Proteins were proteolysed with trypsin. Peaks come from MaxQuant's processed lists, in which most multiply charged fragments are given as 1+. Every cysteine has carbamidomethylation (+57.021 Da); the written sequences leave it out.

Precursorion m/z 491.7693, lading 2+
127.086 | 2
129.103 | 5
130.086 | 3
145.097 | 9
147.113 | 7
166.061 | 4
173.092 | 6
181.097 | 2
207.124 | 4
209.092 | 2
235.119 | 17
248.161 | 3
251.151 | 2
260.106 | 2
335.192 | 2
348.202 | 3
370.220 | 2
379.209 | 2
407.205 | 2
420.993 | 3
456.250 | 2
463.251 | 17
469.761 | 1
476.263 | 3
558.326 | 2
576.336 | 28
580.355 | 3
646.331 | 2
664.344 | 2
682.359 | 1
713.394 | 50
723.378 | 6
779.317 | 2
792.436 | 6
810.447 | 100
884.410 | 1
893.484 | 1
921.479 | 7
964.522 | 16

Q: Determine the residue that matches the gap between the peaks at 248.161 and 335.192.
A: The spacing comes out at 87.031. That corresponds to serine (S), residue mass 87.032.

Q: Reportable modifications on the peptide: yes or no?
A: None to report.

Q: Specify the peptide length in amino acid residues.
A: Number of residues: 10.

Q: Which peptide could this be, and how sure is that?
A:
#1 ATPHLGASTK | confident, 99%

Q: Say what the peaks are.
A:
- 129.103: y1-H2O+
- 130.086: y1-NH3+
- 145.097: a2+
- 147.113: y1+
- 173.092: b2+
- 207.124: internal-PH-CO
- 235.119: internal-PH
- 248.161: y2+
- 251.151: internal-HL
- 335.192: y3+
- 348.202: internal-PHL
- 379.209: a4+
- 407.205: b4+
- 456.250: y9++
- 463.251: y5+
- 476.263: internal-PHLGA
- 558.326: y6-H2O+
- 576.336: y6+
- 713.394: y7+
- 792.436: y8-H2O+
- 810.447: y8+
- 893.484: y9-H2O+

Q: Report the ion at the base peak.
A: m/z 810.447 is labelled y8+, which refers to the last 8 residues (PHLGASTK), charge 1+.

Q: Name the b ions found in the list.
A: b2 and b4.

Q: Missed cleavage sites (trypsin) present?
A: None present.